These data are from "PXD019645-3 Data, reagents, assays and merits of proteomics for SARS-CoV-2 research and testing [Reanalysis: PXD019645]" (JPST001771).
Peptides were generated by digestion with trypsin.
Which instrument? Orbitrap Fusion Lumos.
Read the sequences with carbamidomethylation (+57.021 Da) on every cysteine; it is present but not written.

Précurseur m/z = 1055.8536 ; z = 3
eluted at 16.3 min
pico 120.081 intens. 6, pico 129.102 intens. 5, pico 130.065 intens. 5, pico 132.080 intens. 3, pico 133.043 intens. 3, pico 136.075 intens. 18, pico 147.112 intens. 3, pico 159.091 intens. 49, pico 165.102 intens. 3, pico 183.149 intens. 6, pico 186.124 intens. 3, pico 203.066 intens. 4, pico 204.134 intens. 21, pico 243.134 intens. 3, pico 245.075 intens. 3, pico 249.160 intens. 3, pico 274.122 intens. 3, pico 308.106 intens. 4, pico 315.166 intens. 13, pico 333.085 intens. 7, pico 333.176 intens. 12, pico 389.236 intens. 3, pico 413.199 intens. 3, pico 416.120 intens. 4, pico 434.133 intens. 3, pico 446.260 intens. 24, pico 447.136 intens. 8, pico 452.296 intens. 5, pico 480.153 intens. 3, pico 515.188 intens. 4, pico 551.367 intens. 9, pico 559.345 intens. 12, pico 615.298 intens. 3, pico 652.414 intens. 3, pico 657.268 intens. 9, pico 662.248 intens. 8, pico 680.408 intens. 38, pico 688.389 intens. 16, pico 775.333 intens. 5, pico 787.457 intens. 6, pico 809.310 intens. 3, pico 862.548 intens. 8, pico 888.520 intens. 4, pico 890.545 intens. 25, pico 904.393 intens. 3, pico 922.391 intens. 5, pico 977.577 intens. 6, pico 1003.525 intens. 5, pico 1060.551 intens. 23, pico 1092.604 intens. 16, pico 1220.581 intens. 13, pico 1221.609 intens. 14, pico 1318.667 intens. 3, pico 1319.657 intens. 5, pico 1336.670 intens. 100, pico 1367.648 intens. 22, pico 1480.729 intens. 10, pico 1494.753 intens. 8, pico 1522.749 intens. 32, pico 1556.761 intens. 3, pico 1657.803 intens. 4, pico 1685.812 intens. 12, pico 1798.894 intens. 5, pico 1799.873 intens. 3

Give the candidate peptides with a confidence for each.
RPVVVEPISDEDWYLFCGDTVEILEGK
ID confidence: confident
Competing matches: none close

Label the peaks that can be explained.
mz,ion
147.112,y1
204.134,y2
333.176,y3
446.260,y4
559.345,y5
688.389,y6
787.457,y7
1003.525,y9
1060.551,y10
1220.581,y11
1367.648,y12
1480.729,y13
452.296,b4
551.367,b5
680.408,b6
389.236,b7++
890.545,b8
977.577,b9
1092.604,b10
1336.670,b12
1522.749,b13
1685.812,b14
1798.894,b15
129.102,y1-H2O
186.124,y2-H2O
315.166,y3-H2O
1318.667,b12-H2O
1319.657,b12-NH3
652.414,a6
862.548,a8
1494.753,a13
203.066,SD internal
243.134,EI internal
245.075,DE internal
308.106,FC internal
333.085,CGD internal
434.133,CGDT internal
447.136,SDED internal
480.153,FCGD internal
657.268,PISDED internal
120.081,immonium F
133.043,immonium C(cam)
136.075,immonium Y
159.091,immonium W

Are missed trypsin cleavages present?
Count: 0.

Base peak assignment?
The ion b12 gives the peak at m/z 1336.670; it corresponds to the first 12 residues (RPVVVEPISDED), charge 1+.